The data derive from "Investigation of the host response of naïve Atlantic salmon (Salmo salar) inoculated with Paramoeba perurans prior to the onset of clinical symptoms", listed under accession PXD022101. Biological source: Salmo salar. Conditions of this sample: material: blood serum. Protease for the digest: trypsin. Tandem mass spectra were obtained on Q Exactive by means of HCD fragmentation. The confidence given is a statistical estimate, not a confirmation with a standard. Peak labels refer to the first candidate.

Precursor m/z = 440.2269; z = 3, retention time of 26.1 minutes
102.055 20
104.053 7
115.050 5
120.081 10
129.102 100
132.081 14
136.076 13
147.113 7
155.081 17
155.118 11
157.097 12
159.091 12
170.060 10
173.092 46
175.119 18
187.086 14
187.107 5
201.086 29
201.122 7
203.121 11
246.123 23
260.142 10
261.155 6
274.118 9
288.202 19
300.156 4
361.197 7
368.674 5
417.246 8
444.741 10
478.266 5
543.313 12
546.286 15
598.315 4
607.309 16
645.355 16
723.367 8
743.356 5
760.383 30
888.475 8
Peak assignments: y1 +R 175.119, y2 +L 288.202, y3 +E 417.246, y4 +E 546.286, y5 +V 645.355, y6 +D 760.383, y7 +K 888.475, y7(2+) 444.741, b2 +AE 201.086, b3 +V 300.156, y6-NH3 743.356, a2 173.092, imm(E) 102.055, imm(M) 104.053
Match: AEVMKDVEELR
ID confidence: 99%
Modified residues: none | Calculated mass: 1317.6599 Da | Mass error: -0.7 ppm | Intensity explained: 40% | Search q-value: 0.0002 | Observed mass: 1317.659 Da | Stretches of unproven order: A1-E2